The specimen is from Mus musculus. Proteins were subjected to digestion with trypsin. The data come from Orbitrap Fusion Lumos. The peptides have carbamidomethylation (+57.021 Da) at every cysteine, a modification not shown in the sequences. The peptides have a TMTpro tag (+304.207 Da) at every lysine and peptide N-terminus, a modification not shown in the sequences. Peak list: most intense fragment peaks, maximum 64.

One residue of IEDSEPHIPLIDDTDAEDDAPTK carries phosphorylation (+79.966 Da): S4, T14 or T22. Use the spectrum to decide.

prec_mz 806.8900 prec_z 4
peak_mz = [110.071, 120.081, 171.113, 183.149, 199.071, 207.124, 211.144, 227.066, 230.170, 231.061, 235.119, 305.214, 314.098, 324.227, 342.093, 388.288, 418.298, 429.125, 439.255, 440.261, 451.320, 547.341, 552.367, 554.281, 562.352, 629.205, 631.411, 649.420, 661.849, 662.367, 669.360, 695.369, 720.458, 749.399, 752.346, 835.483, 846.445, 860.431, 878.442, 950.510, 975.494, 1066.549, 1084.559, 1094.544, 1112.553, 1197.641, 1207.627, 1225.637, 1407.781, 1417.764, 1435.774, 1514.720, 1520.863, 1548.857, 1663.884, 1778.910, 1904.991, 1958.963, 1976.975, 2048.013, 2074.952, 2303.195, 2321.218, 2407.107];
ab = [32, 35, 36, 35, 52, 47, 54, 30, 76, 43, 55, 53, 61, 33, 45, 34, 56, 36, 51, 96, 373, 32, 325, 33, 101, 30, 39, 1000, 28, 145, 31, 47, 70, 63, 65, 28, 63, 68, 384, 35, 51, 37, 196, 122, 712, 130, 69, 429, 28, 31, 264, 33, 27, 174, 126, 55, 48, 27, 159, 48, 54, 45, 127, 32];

The peptide is IEDSEPHIPLIDDT(+79.97)DAEDDAPTK, with the modification on T14. Agreement with y2 at 552.367, y3 at 649.420 and y4 at 720.458 is found for T14 but not for T22. The assignment to T14 agrees with b5 at 878.442, b7 at 1112.553 and b8 at 1225.637, while the assignment to S4 does not.

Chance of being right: 99%
Fragment ions:
649.420: y3
1112.553: b7
1225.637: b8
878.442: b5
451.320: y1
552.367: y2
1435.774: b10
1084.559: a7
1548.857: b11
1976.975: b15-H3PO4
662.367: b3
1197.641: a8
1663.884: b12
1094.544: b7-H2O
720.458: y4
1207.627: b8-H2O
860.431: b5-H2O
749.399: b4
418.298: b1
1778.910: b13
235.119: int PH
211.144: int IP
2074.952: b15
305.214: tag ion
439.255: int PLID
975.494: b6
2048.013: b16-H3PO4
207.124: int PH-CO
231.061: int DD
631.411: y3-H2O
950.510: y6
183.149: int IP-CO
554.281: int PLIDD
324.227: int IPL
547.341: b2
2407.107: b19-H3PO4
110.071: imm(H)
1417.764: b10-H2O
835.483: y5
1407.781: a10
661.849: b9(2+)
1520.863: a11